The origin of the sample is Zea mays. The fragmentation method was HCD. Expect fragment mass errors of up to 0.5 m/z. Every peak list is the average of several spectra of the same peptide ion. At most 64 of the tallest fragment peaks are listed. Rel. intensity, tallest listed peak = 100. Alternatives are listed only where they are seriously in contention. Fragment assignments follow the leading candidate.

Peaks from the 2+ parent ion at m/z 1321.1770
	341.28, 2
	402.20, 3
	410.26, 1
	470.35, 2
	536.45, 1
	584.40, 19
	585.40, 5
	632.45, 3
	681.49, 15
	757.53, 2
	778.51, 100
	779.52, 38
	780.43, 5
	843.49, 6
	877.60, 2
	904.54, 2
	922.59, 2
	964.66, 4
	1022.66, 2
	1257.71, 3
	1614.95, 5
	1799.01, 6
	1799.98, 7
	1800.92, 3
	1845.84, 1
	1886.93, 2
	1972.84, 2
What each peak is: 584.40 [y6], 681.49 [y7 +P], 778.51 [y8 +P], 877.60 [y9 +V], 964.66 [y10 +S], 1614.95 [y17], 1799.01 [y19 +PS], 402.20 [b4], 843.49 [b9], 470.35 [y5-NH3], 585.40 [y6 M+1], 779.52 [y8 M+1], 1799.98 [y19 M+1]
Possible peptides:
- SAQDPVASSPSPSPLQGASVPPPPSGVK (confidence 90%)
PTMs: none | Calculated mass: 2640.3395 Da | Share of listed intensity explained: 87% | Order not fixed by the main ion series: S1-D4, P5-S9, P10-S11, P12-A18, P23-K28